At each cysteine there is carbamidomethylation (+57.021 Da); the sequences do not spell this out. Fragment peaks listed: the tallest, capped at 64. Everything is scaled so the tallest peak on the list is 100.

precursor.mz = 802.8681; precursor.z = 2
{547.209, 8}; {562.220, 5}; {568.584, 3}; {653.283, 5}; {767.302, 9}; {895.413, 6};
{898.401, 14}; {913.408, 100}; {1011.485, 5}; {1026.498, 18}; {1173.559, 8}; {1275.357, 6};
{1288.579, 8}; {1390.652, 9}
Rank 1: TNTDFLP(ox)YNGDGFK
Estimated probability: 30%
Measured neutral mass: 1603.722 Da
Fragment matches:
mz,ion
562.220,b5-NH3
913.408,y8
1026.498,y9
1173.559,y10
1288.579,y11

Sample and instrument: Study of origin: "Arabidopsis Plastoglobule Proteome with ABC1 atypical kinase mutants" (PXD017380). Derived from Arabidopsis thaliana. The sample: strain: Col-0; time: 2.5 weeks growth; medium: soil, 16 hour photoperiod. Digestion enzyme: trypsin. Spectrometer: Q Exactive.